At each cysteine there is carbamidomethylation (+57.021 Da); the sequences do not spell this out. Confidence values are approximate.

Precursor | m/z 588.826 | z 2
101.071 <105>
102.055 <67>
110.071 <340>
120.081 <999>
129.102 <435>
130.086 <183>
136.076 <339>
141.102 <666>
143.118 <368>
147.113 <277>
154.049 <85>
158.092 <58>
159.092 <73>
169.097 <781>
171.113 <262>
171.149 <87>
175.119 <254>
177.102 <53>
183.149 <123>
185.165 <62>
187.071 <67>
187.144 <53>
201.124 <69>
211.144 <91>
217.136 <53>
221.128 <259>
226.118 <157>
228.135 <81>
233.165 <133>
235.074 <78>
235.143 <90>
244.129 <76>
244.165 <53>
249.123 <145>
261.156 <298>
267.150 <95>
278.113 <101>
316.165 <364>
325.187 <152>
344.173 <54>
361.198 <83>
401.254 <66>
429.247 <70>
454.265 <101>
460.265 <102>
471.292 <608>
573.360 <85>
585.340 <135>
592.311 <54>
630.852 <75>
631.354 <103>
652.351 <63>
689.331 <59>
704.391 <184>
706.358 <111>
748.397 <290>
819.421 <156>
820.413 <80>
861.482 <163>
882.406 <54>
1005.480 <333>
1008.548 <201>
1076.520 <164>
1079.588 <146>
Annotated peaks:
| m/z | ion |
|---|---|
| 147.113 | y1 |
| 261.156 | y2 |
| 471.292 | y4 |
| 585.340 | y5 |
| 748.397 | y6 |
| 861.482 | y7 |
| 1008.548 | y8 |
| 1079.588 | y9 |
| 169.097 | b2 |
| 316.165 | b3 |
| 429.247 | b4 |
| 592.311 | b5 |
| 706.358 | b6 |
| 129.102 | y1-H2O |
| 130.086 | y1-NH3 |
| 244.129 | y2-NH3 |
| 454.265 | y4-NH3 |
| 689.331 | b6-NH3 |
| 141.102 | a2 |
| 401.254 | a4 |
| 183.149 | int(PL-CO) |
| 211.144 | int(PL) |
| 228.135 | int(LN) |
| 278.113 | int(YN) |
| 325.187 | int(NPL) |
| 120.081 | F immonium |
| 136.076 | Y immonium |
Candidate peptides: {"PAFLYNPLNK": 0.99}
PTMs: none
Formula: C57H85N13O14
Monoisotopic mass: 1175.6339 Da
Intensity explained: 60%
Cleavages seen: 8 of 9
Taxon: Homo sapiens
Order not shown by the fragments: P7-L8

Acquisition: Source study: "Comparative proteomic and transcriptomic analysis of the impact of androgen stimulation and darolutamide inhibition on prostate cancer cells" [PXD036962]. Sampled organism(s): Homo sapiens. Sample details: strain: VCaP; material: prostate cancer cell line. Protease: trypsin. Precursors were fragmented using HCD; instrument: Q Exactive Plus.